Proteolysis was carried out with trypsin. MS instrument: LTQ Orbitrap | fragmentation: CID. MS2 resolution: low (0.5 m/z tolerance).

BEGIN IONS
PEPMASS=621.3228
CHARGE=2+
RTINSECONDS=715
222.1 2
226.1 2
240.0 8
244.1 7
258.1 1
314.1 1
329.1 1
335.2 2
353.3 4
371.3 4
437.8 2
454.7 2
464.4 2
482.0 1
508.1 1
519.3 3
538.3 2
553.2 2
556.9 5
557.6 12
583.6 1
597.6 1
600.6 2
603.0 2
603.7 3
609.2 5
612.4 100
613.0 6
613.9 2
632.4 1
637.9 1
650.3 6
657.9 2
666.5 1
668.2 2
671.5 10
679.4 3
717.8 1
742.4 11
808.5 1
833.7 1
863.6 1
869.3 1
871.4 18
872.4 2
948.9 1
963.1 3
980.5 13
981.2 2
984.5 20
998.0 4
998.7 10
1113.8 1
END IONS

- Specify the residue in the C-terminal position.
  Lysine [K].

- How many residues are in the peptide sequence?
  Length: 11 residues.

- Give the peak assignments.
  y2 at 244.1; y5 at 557.6; y6 at 671.5; y7 at 742.4; y8 at 871.4; y9 at 984.5; y10++ at 556.9; b3 at 371.3; b9 at 998.7; y2-H2O at 226.1; b2-H2O at 240.0; b3-H2O at 353.3; b5-H2O at 553.2; b9-H2O at 980.5; parent-H2O++ at 612.4; y8 iso1 at 872.4

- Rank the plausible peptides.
  EKIEANPSEPK
Conf.: 99%
Alternatives: none

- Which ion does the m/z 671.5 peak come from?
  Peak at m/z 671.5, assigned y6: the last 6 residues (NPSEPK), charge 1+.

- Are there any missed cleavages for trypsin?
  The sequence shows 1: after K2.

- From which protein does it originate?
  Stage 0 sporulation protein A homolog (yycF_1, A0A136WES3, Anaerotignum neopropionicum), residues 206 to 216.